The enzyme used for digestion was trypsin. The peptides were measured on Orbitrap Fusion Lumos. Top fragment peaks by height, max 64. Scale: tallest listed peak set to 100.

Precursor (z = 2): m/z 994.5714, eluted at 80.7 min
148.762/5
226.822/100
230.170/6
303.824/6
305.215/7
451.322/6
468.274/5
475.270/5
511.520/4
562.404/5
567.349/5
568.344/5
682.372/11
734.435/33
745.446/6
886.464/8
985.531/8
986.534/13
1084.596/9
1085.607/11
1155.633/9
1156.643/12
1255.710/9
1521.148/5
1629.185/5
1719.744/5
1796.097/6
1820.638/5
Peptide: (tmtpro)-YVDGFVVAVPADK(tmtpro) (99%)
Modified residues: a TMTpro tag on the N-terminus and a TMTpro tag on K13; Formula: C81[13C]14H148N16[15N]4O25; Theoretical neutral mass: 1987.1276 Da; Precursor mass error: +0.3 ppm; Backbone bonds with an ion: 9 of 12; Measured neutral mass: 1987.128 Da; Residues whose order the peaks leave open: G4-F5, P10-D12
Peak labels:
* 451.322 = y1
* 734.435 = y4
* 468.274 = b1
* 567.349 = b2
* 682.372 = b3
* 886.464 = b5
* 985.531 = b6
* 1084.596 = b7
* 1155.633 = b8
* 305.215 = intact tag
* 1085.607 = b7 isotope
* 1156.643 = b8 isotope